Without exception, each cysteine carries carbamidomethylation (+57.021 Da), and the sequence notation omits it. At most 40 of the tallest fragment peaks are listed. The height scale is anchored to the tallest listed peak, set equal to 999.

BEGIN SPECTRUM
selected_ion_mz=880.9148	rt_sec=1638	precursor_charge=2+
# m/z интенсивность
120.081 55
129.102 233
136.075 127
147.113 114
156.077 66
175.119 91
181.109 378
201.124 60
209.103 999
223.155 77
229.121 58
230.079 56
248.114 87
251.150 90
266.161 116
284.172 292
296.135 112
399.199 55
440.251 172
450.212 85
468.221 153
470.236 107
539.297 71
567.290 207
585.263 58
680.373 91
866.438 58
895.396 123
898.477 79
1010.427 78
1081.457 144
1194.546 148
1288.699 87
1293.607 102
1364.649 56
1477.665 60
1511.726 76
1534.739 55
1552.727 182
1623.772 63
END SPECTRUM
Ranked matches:
* HASTAVIADYFDADHK, 99%
Modified residues: none | Mass error: -0.9 ppm | Intensity explained: 80% | Bond coverage: 14 of 15
Peaks accounted for: 147.113 y1 +K; 284.172 y2 +H; 399.199 y3 +D; 470.236 y4 +A; 585.263 y5 +D; 895.396 y7 +YF; 1010.427 y8 +D; 1081.457 y9 +A; 1194.546 y10 +I; 1293.607 y11 +V; 1364.649 y12 +A; 1552.727 y14 +ST; 1623.772 y15 +A; 209.103 b2 +HA; 296.135 b3 +S; 468.221 b5 +TA; 567.290 b6 +V; 680.373 b7 +I; 866.438 b9 +AD; 1477.665 b14; 129.102 y1-H2O; 266.161 y2-H2O; 450.212 b5-H2O; 181.109 a2; 539.297 a6; 120.081 immonium F; 136.075 immonium Y

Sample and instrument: For digestion, trypsin was used. Spectra were recorded on Q Exactive HF using HCD fragmentation.